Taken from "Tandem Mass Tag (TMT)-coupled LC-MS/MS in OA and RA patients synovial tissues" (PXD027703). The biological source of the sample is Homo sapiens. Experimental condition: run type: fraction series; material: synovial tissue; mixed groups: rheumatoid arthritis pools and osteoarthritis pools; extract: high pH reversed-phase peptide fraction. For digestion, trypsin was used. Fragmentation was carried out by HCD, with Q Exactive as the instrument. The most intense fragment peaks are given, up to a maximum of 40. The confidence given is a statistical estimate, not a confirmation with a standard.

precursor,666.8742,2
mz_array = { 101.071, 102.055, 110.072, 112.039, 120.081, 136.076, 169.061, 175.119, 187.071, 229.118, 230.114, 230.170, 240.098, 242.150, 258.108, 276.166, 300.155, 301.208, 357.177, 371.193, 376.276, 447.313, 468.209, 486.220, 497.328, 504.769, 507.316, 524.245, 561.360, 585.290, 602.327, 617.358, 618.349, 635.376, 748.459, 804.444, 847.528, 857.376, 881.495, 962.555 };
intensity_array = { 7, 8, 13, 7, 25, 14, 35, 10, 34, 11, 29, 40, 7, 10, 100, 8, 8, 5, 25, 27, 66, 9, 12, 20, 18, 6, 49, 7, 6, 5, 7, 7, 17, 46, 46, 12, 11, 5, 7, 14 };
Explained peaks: y1 +K[TMT6plex] (376.276), y2 +M (507.316), y3 +Q (635.376), y4 +L (748.459), y5 +V (847.528), y6 +D (962.555), b2 +[Acetyl]-SG (187.071), b3 +A (258.108), b4 +L (371.193), b5 +D (486.220), b6 +V (585.290), y3-NH3 (618.349), b2-H2O (169.061), b3-H2O (240.098), b5-H2O (468.209), a1 (102.055), a3 (230.114), internal LD (229.118), internal LQ (242.150), internal ALD (300.155), internal GALD (357.177), immonium Q (101.071), tag ion (230.170)
Sequence: [Acetyl]-SGALDVLQMK[TMT6plex]
Posterior probability: 99%
Other contenders: none
Elemental formula: C55[13C]4H102N13[15N]O18S
Calculated mass: 1331.7322 Da
Intensity explained: 79%
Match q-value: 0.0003
Observed mass: 1331.734 Da
Order not shown by the fragments: S1-G2